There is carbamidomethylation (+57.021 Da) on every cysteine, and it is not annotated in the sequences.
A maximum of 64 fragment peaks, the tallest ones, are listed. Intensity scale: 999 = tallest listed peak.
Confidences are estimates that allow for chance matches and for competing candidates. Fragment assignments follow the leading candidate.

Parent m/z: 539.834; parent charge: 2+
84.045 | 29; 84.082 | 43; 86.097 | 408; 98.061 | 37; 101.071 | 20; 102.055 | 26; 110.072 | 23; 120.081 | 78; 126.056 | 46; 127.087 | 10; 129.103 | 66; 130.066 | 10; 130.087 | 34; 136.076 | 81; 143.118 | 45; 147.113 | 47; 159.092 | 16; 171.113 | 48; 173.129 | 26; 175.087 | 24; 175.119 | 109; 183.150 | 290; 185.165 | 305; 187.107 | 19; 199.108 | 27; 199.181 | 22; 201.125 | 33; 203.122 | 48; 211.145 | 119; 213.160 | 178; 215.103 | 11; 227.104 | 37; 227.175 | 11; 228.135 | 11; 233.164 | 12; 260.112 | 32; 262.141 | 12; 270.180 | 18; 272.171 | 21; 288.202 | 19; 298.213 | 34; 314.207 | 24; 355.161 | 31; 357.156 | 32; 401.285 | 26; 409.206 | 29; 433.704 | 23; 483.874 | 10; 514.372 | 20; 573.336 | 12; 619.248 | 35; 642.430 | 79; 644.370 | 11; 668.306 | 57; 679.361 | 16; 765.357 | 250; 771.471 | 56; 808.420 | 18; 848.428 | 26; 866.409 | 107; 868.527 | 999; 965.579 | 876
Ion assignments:
ion	m/z
Imm-E-H2O	84.05
Imm-L/I	86.10
Imm-Q	101.07
Imm-E	102.06
y1	175.12
a2	183.15
internal-PE-CO	199.11
internal-IL-CO	199.18
b2	211.15
internal-PE	227.10
internal-IL	227.18
y2	288.20
internal-PEQ	355.16
y3	401.29
y4	514.37
y5	642.43
y6	771.47
y7	868.53
y8	965.58
Ranking:
1. LPPEQILLR | very high, 99%
Modifications: none | Chemical formula: C50H87N13O13 | Calculated mass: 1077.6546 Da | Intensity explained: 61% | Backbone bonds with an ion: 8 of 8 | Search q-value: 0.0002 | Protein match: Fimbrin (SMACR_06170, A0A8S8ZRL9) | Organism: Sordaria macrospora

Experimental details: Sample origin: Sordaria macrospora. Conditions of this sample: material: mycelium; medium: Sordaria Westergaard's medium with 50 nM biotin and 40 mg/L arginine; time: 4 days growth; treatment: biotin boost 10 µM, 30 min; extract: biotin affinity purification (Strep-Tactin). The enzyme used for digestion was trypsin. Measured on Q Exactive HF. The peak lists were processed by MaxQuant, which moves fragments of known charge to their 1+ m/z.